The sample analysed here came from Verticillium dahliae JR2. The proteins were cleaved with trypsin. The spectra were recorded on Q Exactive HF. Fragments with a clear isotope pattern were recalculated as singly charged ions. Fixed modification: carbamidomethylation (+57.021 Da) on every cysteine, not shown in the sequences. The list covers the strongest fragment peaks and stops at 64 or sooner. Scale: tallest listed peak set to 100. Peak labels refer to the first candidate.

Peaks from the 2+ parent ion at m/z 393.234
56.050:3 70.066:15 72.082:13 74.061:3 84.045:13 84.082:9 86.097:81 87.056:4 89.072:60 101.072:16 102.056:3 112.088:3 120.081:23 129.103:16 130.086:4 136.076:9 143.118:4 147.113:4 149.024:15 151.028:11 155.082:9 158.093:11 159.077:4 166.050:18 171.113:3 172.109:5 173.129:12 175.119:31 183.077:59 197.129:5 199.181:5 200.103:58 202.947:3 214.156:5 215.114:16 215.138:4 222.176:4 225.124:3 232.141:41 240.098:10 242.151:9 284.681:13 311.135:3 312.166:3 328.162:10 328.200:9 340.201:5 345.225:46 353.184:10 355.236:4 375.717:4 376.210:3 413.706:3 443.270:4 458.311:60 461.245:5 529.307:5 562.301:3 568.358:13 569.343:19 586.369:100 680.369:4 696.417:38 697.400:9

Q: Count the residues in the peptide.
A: Residue count: 7.

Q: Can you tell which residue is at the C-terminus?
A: Arginine, i.e. R.

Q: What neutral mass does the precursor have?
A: Computed: 784.453 Da. Method: (m/z − 1.00728) × 2.

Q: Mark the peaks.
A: 84.045 Q-NH3 immonium, 86.097 L/I immonium, 101.072 Q immonium, 112.088 R-NH3 immonium, 143.118 LG-CO internal, 158.093 y1-NH3, 171.113 LG internal, 172.109 a2, 175.119 y1, 183.077 b2-NH3, 200.103 b2, 214.156 QL-CO internal, 215.114 y2-NH3, 232.141 y2, 242.151 QL internal, 311.135 b3-NH3, 328.162 b3, 328.200 y3-NH3, 345.225 y3, 355.236 QLL internal, 458.311 y4, 569.343 y5-NH3, 586.369 y5, 697.400 y6-NH3

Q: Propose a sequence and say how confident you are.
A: AQQLLGR (near certain, 99%)

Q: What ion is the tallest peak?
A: m/z 586.369 represents y5, namely the last 5 residues (QLLGR), charge 1+.

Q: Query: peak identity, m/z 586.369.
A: Ion: y5. m/z: 586.369. Corresponds to the last 5 residues (QLLGR), charge 1+.

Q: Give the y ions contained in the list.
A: y1, y2, y3, y4 and y5.